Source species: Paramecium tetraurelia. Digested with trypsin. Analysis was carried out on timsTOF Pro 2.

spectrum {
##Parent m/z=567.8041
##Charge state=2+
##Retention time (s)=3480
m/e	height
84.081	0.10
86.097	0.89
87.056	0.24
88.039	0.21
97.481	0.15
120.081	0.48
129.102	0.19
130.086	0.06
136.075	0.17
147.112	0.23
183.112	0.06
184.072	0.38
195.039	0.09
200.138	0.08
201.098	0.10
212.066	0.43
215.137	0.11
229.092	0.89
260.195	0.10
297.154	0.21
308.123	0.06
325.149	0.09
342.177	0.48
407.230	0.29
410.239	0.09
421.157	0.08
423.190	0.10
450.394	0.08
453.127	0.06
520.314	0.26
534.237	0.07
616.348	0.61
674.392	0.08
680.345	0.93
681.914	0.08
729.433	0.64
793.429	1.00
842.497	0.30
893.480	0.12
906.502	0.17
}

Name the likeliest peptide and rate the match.
NNLLC(+57.02)LM(+15.99)LK
Certainty: near certain

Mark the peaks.
84.081 [imm. K-NH3]; 86.097 [imm. L/I]; 87.056 [a1]; 129.102 [y1-H2O]; 130.086 [y1-NH3]; 147.112 [y1]; 201.098 [a2]; 212.066 [b2-NH3]; 229.092 [b2]; 260.195 [y2]; 325.149 [b3-NH3]; 342.177 [b3]; 407.230 [y3]; 421.157 [internal C(+57.02)LM(+15.99)]; 520.314 [y4]; 534.237 [internal LC(+57.02)LM(+15.99)]; 616.348 [y5-CH4SO]; 680.345 [y5]; 729.433 [y6-CH4SO]; 793.429 [y6]; 906.502 [y7]

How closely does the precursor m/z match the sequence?
The error is 0.0 ppm relative to the theoretical m/z of 567.8041.

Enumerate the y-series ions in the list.
y1, y2, y3, y4, y5, y6 and y7.

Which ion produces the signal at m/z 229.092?
Assignment for m/z 229.092: b2, i.e. the first 2 residues (NN), charge 1+.

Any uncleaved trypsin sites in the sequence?
The peptide contains none.